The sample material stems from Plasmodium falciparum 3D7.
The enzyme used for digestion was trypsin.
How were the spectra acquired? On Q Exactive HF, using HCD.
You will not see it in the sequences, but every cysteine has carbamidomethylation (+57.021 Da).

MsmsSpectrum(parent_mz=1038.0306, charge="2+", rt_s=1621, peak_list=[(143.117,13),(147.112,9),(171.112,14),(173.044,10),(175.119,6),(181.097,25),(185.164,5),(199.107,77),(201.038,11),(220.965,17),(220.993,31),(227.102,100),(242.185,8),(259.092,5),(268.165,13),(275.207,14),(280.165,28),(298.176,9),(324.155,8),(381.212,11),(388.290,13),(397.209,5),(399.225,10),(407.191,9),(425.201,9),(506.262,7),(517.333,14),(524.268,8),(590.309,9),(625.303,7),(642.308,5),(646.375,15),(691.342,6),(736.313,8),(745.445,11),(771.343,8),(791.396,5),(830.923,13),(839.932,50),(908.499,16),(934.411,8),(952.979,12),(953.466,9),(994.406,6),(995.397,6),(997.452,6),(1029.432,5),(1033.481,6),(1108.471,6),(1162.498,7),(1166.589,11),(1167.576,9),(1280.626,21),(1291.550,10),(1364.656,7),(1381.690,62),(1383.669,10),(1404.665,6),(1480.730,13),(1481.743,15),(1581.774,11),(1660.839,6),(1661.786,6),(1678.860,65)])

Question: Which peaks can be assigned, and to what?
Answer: 147.112 [y1 +K], 275.207 [y2 +K], 388.290 [y3 +L], 517.333 [y4 +E], 646.375 [y5 +E], 745.445 [y6 +V], 908.499 [y7 +Y], 1166.589 [y9 +EE], 1280.626 [y10 +N], 1381.690 [y11 +T], 691.342 [y11^2], 1480.730 [y12 +V], 1581.774 [y13 +T], 791.396 [y13^2], 1678.860 [y14 +P], 839.932 [y14^2], 952.979 [y16^2 +PE], 171.112 [b2 +GL], 268.165 [b3 +P], 397.209 [b4 +E], 1167.576 [b11], 1364.656 [y11-NH3], 1660.839 [y14-H2O], 830.923 [y14-H2O^2], 143.117 [a2], 181.097 [int PT-H2O], 199.107 [int PT], 227.102 [int PE], 242.185 [int LK], 259.092 [int EE], 280.165 [int PTV-H2O], 298.176 [int PTV], 324.155 [int PEP], 399.225 [int PTVT], 425.201 [int PEPT], 524.268 [int PEPTV], 642.308 [int PTVTNE], 1481.743 [y12 isotope]

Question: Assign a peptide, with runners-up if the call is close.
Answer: GLPEPTVTNEEYVEELKK, 0.99

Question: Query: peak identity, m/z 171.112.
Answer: m/z 171.112 is identified as b2, representing the first 2 residues (GL), charge 1+.

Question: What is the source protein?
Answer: Merozoite surface protein 9 (MSP9, Q8I5D2), residues 410 to 427.

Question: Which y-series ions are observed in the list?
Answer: y1, y2, y3, y4, y5, y6, y7, y9, y10, y11, y12, y13, y14 and y16.